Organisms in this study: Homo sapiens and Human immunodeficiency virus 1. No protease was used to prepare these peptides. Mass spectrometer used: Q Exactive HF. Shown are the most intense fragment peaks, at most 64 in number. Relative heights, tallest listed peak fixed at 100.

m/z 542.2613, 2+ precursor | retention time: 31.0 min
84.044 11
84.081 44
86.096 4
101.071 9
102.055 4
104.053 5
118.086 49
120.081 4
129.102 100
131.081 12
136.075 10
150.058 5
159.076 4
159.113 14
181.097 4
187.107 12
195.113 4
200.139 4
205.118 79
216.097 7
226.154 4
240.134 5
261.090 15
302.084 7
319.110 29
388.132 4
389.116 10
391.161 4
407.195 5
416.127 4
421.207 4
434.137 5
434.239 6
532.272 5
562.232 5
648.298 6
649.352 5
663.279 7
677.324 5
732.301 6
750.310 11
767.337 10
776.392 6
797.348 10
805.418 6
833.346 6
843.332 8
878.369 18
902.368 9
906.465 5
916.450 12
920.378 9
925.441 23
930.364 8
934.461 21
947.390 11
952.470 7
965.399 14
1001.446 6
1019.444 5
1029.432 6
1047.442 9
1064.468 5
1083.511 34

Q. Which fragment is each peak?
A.
  150.058 y1
  407.195 y3
  797.348 y6
  925.441 y7
  159.076 b2
  434.239 b4
  677.324 b6
  805.418 b7
  934.461 b8
  261.090 y2-H2O
  916.450 b8-H2O
  131.081 a2
  906.465 a8
  1083.511 p
  84.044 immonium E-H2O
  84.081 immonium K-NH3
  102.055 immonium E
  104.053 immonium M
  120.081 immonium F

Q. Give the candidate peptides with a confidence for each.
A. SAKFNEKEM (high)

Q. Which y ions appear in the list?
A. y1, y3, y6 and y7.

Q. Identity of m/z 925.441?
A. The annotation at m/z 925.441 is y7, which stands for the last 7 residues (KFNEKEM), charge 1+.

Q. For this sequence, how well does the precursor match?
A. Expected m/z 542.2606; deviation +1.3 ppm.

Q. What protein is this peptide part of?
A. 1-acyl-sn-glycerol-3-phosphate acyltransferase epsilon (AGPAT5, Q9NUQ2, Homo sapiens), residues 144 to 152.